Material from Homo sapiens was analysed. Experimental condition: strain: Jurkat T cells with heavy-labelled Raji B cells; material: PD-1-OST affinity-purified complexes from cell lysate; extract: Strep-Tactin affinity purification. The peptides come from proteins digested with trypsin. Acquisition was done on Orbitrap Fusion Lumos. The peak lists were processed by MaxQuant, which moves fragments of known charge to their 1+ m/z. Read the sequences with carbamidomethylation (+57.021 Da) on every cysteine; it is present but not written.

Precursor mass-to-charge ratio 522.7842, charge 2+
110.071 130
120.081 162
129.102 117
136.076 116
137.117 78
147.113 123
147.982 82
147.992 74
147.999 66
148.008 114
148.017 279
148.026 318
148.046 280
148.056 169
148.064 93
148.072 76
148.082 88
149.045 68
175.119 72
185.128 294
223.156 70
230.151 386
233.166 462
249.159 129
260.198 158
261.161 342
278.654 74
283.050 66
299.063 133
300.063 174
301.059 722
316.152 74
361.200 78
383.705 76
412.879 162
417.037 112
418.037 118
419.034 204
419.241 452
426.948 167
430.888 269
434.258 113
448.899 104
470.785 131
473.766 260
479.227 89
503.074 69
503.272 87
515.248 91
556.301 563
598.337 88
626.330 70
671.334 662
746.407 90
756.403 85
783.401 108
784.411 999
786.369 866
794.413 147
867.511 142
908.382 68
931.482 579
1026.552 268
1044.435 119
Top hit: LFLDHPHR(+10.01)
Conf.: 99%
PTMs: a heavy SILAC label on R8
Calculated monoisotopic mass: 1043.5540 Da
Mass error: -0.2 ppm
Cleavages seen: 6 of 7
Protein: Stalled ribosome sensor GCN1 (GCN1, Q92616)
Protein's organism: Homo sapiens
Precursor neutral mass: 1043.554 Da
Residues whose order the peaks leave open: P6-H7
Peak identities:
110.071 130 immonium H
120.081 162 immonium F
129.102 117 unassigned
136.076 116 unassigned
137.117 78 unassigned
147.113 123 unassigned
147.982 82 unassigned
147.992 74 unassigned
147.999 66 unassigned
148.008 114 unassigned
148.017 279 unassigned
148.026 318 unassigned
148.046 280 unassigned
148.056 169 unassigned
148.064 93 unassigned
148.072 76 unassigned
148.082 88 unassigned
149.045 68 unassigned
175.119 72 unassigned
185.128 294 y1
223.156 70 unassigned
230.151 386 unassigned
233.166 462 a2
249.159 129 unassigned
260.198 158 unassigned
261.161 342 b2
278.654 74 y4²⁺
283.050 66 unassigned
299.063 133 unassigned
300.063 174 unassigned
301.059 722 unassigned
316.152 74 unassigned
361.200 78 unassigned
383.705 76 y6-H2O²⁺
412.879 162 unassigned
417.037 112 unassigned
418.037 118 unassigned
419.034 204 unassigned
419.241 452 y3
426.948 167 unassigned
430.888 269 unassigned
434.258 113 unassigned
448.899 104 unassigned
470.785 131 unassigned
473.766 260 unassigned
479.227 89 unassigned
503.074 69 unassigned
503.272 87 unassigned
515.248 91 unassigned
556.301 563 y4
598.337 88 a5
626.330 70 b5
671.334 662 y5
746.407 90 unassigned
756.403 85 unassigned
783.401 108 unassigned
784.411 999 y6
786.369 866 unassigned
794.413 147 unassigned
867.511 142 unassigned
908.382 68 unassigned
931.482 579 y7
1026.552 268 unassigned
1044.435 119 unassigned